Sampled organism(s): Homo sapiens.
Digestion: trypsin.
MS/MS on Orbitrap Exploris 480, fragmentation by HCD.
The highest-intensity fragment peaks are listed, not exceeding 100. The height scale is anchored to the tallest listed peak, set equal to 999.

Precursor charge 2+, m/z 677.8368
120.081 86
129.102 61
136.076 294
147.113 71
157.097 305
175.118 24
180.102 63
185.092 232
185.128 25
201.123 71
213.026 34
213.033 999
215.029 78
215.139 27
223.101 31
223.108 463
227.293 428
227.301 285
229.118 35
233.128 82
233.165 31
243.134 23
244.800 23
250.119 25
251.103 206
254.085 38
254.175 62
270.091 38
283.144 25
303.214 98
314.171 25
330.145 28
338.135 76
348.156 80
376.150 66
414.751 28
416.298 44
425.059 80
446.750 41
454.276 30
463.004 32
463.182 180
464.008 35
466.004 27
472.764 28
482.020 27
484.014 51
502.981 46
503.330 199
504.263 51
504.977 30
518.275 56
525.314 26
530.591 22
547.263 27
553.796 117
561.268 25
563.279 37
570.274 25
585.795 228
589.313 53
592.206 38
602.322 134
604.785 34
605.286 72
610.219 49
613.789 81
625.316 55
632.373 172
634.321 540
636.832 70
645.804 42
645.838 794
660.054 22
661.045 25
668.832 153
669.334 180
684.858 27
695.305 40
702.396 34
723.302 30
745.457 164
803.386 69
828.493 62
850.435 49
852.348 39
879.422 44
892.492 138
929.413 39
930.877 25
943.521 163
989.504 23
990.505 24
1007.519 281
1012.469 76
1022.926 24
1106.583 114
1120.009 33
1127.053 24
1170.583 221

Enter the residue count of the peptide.
Peptide length = 11 residues.

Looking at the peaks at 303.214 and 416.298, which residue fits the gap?
The peaks are 113.084 apart, matching leucine or isoleucine (L/I) with residue mass 113.084.

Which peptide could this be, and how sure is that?
SPYDM[Oxidation]LESIRK
Match confidence: 99%

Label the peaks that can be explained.
| m/z | ion |
|---|---|
| 147.113 | y1 |
| 303.214 | y2 |
| 416.298 | y3 |
| 503.330 | y4 |
| 632.373 | y5 |
| 745.457 | y6 |
| 892.492 | y7 |
| 446.750 | y7^2+ |
| 1007.519 | y8 |
| 504.263 | y8^2+ |
| 1170.583 | y9 |
| 585.795 | y9^2+ |
| 634.321 | y10^2+ |
| 185.092 | b2 |
| 348.156 | b3 |
| 463.182 | b4 |
| 610.219 | b5 |
| 723.302 | b6 |
| 852.348 | b7 |
| 604.785 | b10^2+ |
| 129.102 | y1-H2O |
| 828.493 | y7-CH4SO |
| 414.751 | y7-CH4SO^2+ |
| 943.521 | y8-CH4SO |
| 989.504 | y8-H2O |
| 1106.583 | y9-CH4SO |
| 553.796 | y9-CH4SO^2+ |
| 602.322 | y10-CH4SO^2+ |
| 625.316 | y10-H2O^2+ |
| 330.145 | b3-H2O |
| 592.206 | b5-H2O |
| 157.097 | a2 |
| 695.305 | a6 |
| 645.838 | precursor-CH4SO^2+ |
| 668.832 | precursor-H2O^2+ |
| 376.150 | int PYD |
| 136.076 | immonium Y |
| 669.334 | precursor-H2O^2+ isotope |
| 990.505 | y8-H2O isotope |